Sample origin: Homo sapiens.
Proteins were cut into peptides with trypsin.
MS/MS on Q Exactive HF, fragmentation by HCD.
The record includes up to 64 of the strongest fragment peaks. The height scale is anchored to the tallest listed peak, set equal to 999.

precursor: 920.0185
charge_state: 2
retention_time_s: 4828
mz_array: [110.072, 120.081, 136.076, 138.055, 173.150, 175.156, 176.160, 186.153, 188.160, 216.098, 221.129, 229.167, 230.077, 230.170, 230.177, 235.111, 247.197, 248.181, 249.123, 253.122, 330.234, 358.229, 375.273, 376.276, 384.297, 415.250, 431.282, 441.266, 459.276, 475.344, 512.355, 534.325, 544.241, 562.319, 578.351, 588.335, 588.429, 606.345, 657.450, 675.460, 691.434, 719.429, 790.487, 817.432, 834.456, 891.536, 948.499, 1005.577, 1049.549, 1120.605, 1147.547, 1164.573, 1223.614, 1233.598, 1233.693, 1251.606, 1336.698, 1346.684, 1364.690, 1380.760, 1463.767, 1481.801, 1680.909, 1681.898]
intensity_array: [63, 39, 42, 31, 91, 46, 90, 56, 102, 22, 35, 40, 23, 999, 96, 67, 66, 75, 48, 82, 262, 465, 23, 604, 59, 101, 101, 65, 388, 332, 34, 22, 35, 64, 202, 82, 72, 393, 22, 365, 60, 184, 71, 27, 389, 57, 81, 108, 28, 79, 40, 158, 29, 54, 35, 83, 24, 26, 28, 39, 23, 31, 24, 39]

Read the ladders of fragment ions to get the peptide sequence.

At charge 2+, a precursor m/z of 920.0185 gives a neutral mass of 1838.022 Da.

y ions read from the C-terminal end; the starting point is water plus a proton (19.018):
y1 376.276: +357.258 = K(+229.16)
y2 475.344: +99.068 = V
y3 588.429: +113.085 = L/I
y4 675.460: +87.031 = S
y5 790.487: +115.027 = D
y6 891.536: +101.049 = T
y7 1005.577: +114.041 = N
y8 1120.605: +115.028 = D
y9 1233.693: +113.088 = L/I
y10 1380.760: +147.067 = F
y11 1481.801: +101.041 = T
MH+ exceeds the last y ion by 357.23, corresponding to Q with the terminal +229.16

Starting from a proton (1.007), the b series reads from the N-terminus:
b1 358.229: +357.222 = Q with the terminal +229.16
b2 459.276: +101.047 = T
b3 606.345: +147.069 = F
b4 719.429: +113.084 = L/I
b5 834.456: +115.027 = D
b6 948.499: +114.043 = N
b7 1049.549: +101.050 = T
b8 1164.573: +115.024 = D
b9 1251.606: +87.033 = S
b10 1364.690: +113.084 = L/I
b11 1463.767: +99.077 = V
Interval from the last b ion to the full peptide (MH+ less H2O): 357.25 = K(+229.16)

Peptide: [TMT6plex]-QTFIDNTDSIVK[TMT6plex] | calculated mass: 1838.019 Da. These steps cannot tell L from I.

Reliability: 99%
Fragment assignments: 376.28 [y1 +K[TMT6plex]], 475.34 [y2 +V], 588.43 [y3 +I], 675.46 [y4 +S], 790.49 [y5 +D], 891.54 [y6 +T], 1005.58 [y7 +N], 1120.61 [y8 +D], 1233.69 [y9 +I], 1380.76 [y10 +F], 1481.80 [y11 +T], 358.23 [b1 +[TMT6plex]-Q], 459.28 [b2 +T], 606.35 [b3 +F], 719.43 [b4 +I], 834.46 [b5 +D], 948.50 [b6 +N], 1049.55 [b7 +T], 1164.57 [b8 +D], 1251.61 [b9 +S], 1364.69 [b10 +I], 1463.77 [b11 +V], 657.45 [y4-H2O], 441.27 [b2-H2O], 588.34 [b3-H2O], 817.43 [b5-NH3], 1147.55 [b8-NH3], 1233.60 [b9-H2O], 1346.68 [b10-H2O], 330.23 [a1], 431.28 [a2], 578.35 [a3], 691.43 [a4], 1223.61 [a9], 1336.70 [a10], 216.10 [internal NT], 221.13 [internal TF-CO], 230.08 [internal DN], 249.12 [internal TF], 120.08 [Imm-F], 230.17 [cleaved tag]